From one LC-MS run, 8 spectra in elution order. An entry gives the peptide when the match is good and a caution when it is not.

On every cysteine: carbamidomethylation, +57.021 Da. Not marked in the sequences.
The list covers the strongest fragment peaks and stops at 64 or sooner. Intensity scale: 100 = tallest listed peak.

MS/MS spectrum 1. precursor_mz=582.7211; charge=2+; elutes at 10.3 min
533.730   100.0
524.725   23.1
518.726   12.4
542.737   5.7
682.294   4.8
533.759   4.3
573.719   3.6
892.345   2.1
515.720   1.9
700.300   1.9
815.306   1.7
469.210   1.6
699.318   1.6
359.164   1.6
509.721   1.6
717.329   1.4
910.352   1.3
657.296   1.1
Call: [Acetyl]-SGYSS[Phospho]DRDR [50%]; else [Acetyl]-SGYS[Phospho]SDRDR [35%]
The site of the modification is ambiguous.
Organism: Homo sapiens
Identified fragments (first sequence):
* 359.164 = y6-H3PO4(2+)
* 469.210 = y8-H3PO4(2+)
* 533.730 = parent-H3PO4(2+)
* 573.719 = parent-H2O(2+)
* 717.329 = y6-H3PO4
* 815.306 = y6
* 892.345 = b8-H3PO4

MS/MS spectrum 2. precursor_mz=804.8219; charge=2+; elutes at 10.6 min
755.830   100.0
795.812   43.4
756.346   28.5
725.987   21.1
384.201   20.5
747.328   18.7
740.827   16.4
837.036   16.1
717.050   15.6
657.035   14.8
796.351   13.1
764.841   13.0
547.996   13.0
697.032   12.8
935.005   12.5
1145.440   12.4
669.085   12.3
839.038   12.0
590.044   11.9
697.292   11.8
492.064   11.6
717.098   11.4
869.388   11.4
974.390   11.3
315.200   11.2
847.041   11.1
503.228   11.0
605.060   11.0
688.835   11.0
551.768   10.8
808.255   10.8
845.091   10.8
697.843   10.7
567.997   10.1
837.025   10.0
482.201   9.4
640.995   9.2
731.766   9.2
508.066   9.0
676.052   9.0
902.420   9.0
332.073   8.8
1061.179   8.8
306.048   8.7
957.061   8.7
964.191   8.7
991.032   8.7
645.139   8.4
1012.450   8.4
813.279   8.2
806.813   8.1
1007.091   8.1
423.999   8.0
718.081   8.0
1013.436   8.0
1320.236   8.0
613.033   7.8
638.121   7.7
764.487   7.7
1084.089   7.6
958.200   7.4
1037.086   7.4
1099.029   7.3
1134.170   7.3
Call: GRST[Phospho]DSEVSQS[Phospho]PAK [45%]; else GRS[Phospho]TDSEVSQS[Phospho]PAK [30%]; else GRSTDS[Phospho]EVSQS[Phospho]PAK [20%]
The site of the modification is ambiguous.
Organism: Homo sapiens
Identified fragments (first sequence):
* 315.200 = y3
* 384.201 = b4-H3PO4
* 482.201 = y4
* 697.292 = y6
* 731.766 = b13(2+)
* 755.830 = parent-H3PO4(2+)
* 795.812 = parent-H2O(2+)
* 813.279 = b7

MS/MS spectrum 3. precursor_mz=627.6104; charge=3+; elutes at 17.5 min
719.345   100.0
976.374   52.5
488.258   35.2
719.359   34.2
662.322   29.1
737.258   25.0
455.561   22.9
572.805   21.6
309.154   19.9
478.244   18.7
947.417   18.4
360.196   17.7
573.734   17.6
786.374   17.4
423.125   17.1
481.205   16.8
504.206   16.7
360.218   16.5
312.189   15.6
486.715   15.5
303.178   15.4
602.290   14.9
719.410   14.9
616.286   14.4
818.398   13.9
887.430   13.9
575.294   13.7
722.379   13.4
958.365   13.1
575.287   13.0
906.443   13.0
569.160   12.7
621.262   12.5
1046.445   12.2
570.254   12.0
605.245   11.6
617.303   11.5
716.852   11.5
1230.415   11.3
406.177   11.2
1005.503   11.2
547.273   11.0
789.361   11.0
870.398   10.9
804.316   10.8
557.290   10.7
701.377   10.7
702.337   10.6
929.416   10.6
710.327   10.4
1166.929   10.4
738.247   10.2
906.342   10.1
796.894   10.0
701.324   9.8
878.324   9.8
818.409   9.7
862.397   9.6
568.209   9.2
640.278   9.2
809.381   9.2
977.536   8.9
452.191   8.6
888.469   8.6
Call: GDAASS[Phospho]PAPAASVGSSQGGAR [65%]; else GDAAS[Phospho]SPAPAASVGSSQGGAR [25%]; else GDAASSPAPAAS[Phospho]VGSSQGGAR [10%]
The site of the modification is ambiguous.
Organism: Homo sapiens
Identified fragments (first sequence):
* 303.178 = y3
* 360.196 = y4
* 423.125 = internal ASS[Phospho]P
* 488.258 = y5
* 557.290 = y6-H2O
* 569.160 = b6
* 575.287 = y6
* 662.322 = y7
* 701.324 = y8-H2O
* 719.345 = y8
* 737.258 = b8
* 818.409 = y9
* 887.430 = y10-H2O
* 958.365 = b11-H2O
* 976.374 = b11

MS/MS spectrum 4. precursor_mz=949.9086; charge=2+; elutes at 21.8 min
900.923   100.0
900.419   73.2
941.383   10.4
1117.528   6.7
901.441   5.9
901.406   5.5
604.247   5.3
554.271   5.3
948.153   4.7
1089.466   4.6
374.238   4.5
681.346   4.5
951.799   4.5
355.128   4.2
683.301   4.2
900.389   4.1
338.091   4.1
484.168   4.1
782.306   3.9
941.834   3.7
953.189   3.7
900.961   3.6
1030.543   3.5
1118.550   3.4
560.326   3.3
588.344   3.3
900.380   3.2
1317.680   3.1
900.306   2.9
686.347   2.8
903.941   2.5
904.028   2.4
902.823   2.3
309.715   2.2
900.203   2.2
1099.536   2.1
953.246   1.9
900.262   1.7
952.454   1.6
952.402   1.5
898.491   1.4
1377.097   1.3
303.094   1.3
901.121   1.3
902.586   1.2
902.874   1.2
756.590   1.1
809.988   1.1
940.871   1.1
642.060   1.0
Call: S[Phospho]RQVCADPSEEWVQK [60%]; else anything else [40%]
Identified fragments:
* 374.238 = y3
* 560.326 = y4
* 782.306 = b6
* 900.923 = parent-H3PO4(2+)
* 941.383 = parent-NH3(2+)
* 1117.528 = y9

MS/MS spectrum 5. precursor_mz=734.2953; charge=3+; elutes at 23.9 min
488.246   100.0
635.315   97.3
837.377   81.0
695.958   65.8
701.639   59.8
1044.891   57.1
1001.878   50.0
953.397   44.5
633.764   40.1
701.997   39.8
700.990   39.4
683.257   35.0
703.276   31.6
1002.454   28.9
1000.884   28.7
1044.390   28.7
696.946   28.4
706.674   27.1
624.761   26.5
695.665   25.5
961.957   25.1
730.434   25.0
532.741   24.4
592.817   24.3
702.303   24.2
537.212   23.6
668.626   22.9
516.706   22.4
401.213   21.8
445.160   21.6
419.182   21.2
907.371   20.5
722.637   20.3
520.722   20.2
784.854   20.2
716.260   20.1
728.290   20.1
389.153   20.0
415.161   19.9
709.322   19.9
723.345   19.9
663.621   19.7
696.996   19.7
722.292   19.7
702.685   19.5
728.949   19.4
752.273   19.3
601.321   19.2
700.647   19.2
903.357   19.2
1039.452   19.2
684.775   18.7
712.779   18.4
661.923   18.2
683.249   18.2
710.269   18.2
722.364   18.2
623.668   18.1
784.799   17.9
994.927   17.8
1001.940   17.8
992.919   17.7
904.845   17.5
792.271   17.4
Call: LSSSDRYS[Phospho]DASDDSFSEPR [25%]; else LSS[Phospho]SDRYSDASDDSFSEPR [20%]; else LSSS[Phospho]DRYSDASDDSFSEPR [20%]; else LSSSDRYSDAS[Phospho]DDSFSEPR [10%]; else anything else [25%]
The site of the modification is ambiguous.
Identified fragments (first sequence):
* 401.213 = y3
* 419.182 = y7(2+)
* 488.246 = y4
* 532.741 = b10-H3PO4(2+)
* 633.764 = b12-H3PO4(2+)
* 635.315 = y5
* 701.639 = parent-H3PO4(3+)
* 728.290 = parent-H2O(3+)
* 837.377 = y7
* 904.845 = y15-H2O(2+)
* 1000.884 = y17(2+)
* 1039.452 = y9
* 1044.390 = y18(2+)
* 1044.891 = y18(2+) isotope

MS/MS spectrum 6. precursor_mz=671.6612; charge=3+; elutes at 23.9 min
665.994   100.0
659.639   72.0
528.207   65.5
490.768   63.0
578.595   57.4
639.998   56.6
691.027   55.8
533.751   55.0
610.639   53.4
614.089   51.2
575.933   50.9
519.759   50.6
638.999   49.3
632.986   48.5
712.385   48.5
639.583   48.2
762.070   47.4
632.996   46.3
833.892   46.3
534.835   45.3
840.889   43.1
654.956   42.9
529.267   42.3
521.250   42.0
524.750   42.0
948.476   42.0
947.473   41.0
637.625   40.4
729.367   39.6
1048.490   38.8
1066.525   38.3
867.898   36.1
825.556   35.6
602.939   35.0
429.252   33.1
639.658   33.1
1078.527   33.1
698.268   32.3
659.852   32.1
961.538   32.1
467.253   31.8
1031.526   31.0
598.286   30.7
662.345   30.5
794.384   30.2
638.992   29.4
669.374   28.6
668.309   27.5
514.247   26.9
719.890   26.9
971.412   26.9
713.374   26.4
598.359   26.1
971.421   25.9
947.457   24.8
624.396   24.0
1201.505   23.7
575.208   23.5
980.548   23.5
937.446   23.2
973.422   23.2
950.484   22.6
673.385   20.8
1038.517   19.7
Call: LSRGDS[Phospho]LKEPTSIAESSR [85%]; else anything else [15%]
Chemical formula: C79H138N25O34P
Monoisotopic mass: 2011.9576 Da
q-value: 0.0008
Organism: Homo sapiens
Identified fragments:
* 524.750 = b9-H2O(2+)
* 529.267 = b5
* 533.751 = b9(2+)
* 598.286 = b6-H3PO4
* 638.999 = parent-H3PO4(3+)
* 662.345 = y6
* 867.898 = b16-NH3(2+)
* 937.446 = b8
* 947.473 = y9
* 948.476 = y9 isotope
* 1048.490 = b9-H2O

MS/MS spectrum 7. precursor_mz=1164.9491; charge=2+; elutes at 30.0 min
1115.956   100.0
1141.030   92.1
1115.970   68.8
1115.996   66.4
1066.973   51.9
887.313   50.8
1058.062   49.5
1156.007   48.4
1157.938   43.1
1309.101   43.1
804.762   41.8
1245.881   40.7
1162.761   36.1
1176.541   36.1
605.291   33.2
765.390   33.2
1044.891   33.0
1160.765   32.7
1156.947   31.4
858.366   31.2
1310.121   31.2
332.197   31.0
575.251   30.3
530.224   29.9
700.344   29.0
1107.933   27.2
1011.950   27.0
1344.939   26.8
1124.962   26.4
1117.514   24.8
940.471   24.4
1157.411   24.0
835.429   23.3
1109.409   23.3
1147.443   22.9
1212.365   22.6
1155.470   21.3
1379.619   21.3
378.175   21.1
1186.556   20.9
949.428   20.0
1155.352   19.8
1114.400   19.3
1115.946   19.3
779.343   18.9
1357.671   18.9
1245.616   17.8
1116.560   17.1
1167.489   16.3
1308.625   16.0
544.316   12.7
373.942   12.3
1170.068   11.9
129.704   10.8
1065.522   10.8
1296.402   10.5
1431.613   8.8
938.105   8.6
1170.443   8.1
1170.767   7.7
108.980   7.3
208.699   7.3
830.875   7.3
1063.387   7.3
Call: LQELESCSGLGS[Phospho]TS[Phospho]DDTDVR [40%]; else LQELESCSGLGST[Phospho]S[Phospho]DDTDVR [15%]; else LQELESCSGLGS[Phospho]TSDDT[Phospho]DVR [10%]; else LQELESCSGLGSTS[Phospho]DDT[Phospho]DVR [10%]; else anything else [25%]
The site of the modification is ambiguous.
Identified fragments (first sequence):
* 605.291 = y5
* 700.344 = b6
* 887.313 = y7
* 1114.400 = y10-H3PO4
* 1115.956 = parent-H3PO4(2+)
* 1117.514 = b10
* 1155.352 = y9
* 1212.365 = y10

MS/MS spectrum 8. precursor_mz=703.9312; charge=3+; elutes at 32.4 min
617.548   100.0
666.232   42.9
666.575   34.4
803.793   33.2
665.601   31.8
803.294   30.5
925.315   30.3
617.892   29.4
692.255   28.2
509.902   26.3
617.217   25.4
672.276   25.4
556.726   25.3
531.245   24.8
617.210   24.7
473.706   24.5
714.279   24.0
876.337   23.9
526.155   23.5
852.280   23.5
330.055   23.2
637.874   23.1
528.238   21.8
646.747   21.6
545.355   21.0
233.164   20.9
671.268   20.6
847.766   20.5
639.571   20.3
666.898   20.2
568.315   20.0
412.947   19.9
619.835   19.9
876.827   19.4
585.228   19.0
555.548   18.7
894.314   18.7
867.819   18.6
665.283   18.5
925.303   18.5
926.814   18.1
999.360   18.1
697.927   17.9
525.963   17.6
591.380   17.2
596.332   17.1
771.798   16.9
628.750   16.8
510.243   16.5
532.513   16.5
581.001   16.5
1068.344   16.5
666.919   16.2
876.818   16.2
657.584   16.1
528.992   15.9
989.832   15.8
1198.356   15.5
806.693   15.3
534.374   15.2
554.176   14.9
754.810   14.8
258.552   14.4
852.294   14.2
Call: IFFDT[Phospho]DDDDDM[Oxidation]PHSTSR [25%]; else IFFDTDDDDDM[Oxidation]PHS[Phospho]TSR [15%]; else IFFDTDDDDDM[Oxidation]PHSTS[Phospho]R [10%]; else IFFDTDDDDDM[Oxidation]PHST[Phospho]SR [5%]; else anything else [45%]
The site of the modification is ambiguous.
Identified fragments (first sequence):
* 233.164 = a2
* 473.706 = y8(2+)
* 617.210 = y15(3+)
* 666.232 = y16(3+)
* 671.268 = parent-H3PO4(3+)
* 697.927 = parent-H2O(3+)
* 876.337 = y15-H3PO4(2+)
* 925.315 = y15(2+)
* 989.832 = y16-H2O(2+)

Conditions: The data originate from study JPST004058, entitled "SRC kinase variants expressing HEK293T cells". The analysed material came from Homo sapiens. Recorded for this sample: strain: HEK293T; material: cell lysate; extract: TiO2 phosphopeptide enrichment; genotype: GFP only (control). Enzymatic digestion was performed using trypsin.